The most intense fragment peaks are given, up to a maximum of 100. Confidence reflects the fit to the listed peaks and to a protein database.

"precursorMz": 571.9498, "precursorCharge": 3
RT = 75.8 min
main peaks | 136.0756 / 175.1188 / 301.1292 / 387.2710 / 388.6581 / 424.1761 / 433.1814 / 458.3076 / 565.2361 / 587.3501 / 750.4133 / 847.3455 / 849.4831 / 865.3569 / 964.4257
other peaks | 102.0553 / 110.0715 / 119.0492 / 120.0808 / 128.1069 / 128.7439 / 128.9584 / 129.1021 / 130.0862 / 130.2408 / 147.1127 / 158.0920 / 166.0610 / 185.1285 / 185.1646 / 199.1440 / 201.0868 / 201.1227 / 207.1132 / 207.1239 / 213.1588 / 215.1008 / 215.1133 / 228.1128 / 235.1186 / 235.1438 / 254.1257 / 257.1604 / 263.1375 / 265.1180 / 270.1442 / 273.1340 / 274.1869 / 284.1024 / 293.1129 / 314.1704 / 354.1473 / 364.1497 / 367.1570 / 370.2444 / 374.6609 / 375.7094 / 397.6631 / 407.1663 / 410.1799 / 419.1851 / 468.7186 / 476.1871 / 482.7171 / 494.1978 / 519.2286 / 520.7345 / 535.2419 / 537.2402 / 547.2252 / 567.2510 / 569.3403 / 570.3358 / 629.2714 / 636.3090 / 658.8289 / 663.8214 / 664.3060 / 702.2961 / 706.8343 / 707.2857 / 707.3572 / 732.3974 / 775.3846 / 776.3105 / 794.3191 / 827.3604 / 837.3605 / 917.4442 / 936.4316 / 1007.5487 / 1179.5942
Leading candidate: YHPHGDSAVYEALVR
Confidence in the match: 0.99
Runners-up: none
Modified residues: none; Intensity explained: 83%; Backbone bonds with an ion: 12 of 14; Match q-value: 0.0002; Protein: DNA gyrase subunit A (gyrA, B9L8W8); Position in protein: 72-86; Measured neutral mass: 1712.828 Da
Peaks accounted for:
* 102.0553 = Imm-E
* 110.0715 = Imm-H
* 136.0756 = Imm-Y
* 158.0920 = y1-NH3
* 175.1188 = y1
* 185.1285 = internal AL
* 185.1646 = internal LV-CO
* 201.0868 = internal EA
* 207.1239 = internal HP-CO
* 213.1588 = internal LV
* 235.1186 = internal HP
* 235.1438 = internal VY-CO
* 257.1604 = y2-NH3
* 263.1375 = internal VY
* 265.1180 = internal YE-CO
* 273.1340 = a2
* 274.1869 = y2
* 293.1129 = internal YE
* 301.1292 = b2
* 314.1704 = internal EAL
* 354.1473 = b6(2+)
* 364.1497 = internal YEA
* 370.2444 = y3-NH3
* 375.7094 = y6(2+)
* 387.2710 = y3
* 388.6581 = b7-H2O(2+)
* 397.6631 = b7(2+)
* 407.1663 = internal PHGD
* 424.1761 = b8-H2O(2+)
* 433.1814 = b8(2+)
* 458.3076 = y4
* 482.7171 = b9(2+)
* 494.1978 = internal PHGDS
* 535.2419 = b4
* 565.2361 = internal PHGDSA
* 569.3403 = y5-H2O
* 587.3501 = y5
* 658.8289 = y12(2+)
* 707.2857 = b6
* 707.3572 = y13(2+)
* 732.3974 = y6-H2O
* 750.4133 = y6
* 776.3105 = b7-H2O
* 794.3191 = b7
* 837.3605 = a8
* 847.3455 = b8-H2O
* 849.4831 = y7
* 865.3569 = b8
* 936.4316 = a9
* 964.4257 = b9
* 1007.5487 = y9
* 1179.5942 = y11

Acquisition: The sample derives from Nautilia sp. PV-1. Cells lysed in Laemmli buffer with sonication and urea, SDS-PAGE gel bands trypsin-digested, peptides desalted on a precolumn and separated on a 75 µm nano column; label-free spectral counting on Q Exactive HF with nanoelectrospray. Experimental condition: strain: PV-1; material: cells; genome: NZ_CP026530. The proteins underwent trypsin digestion. The instrument was Q Exactive HF.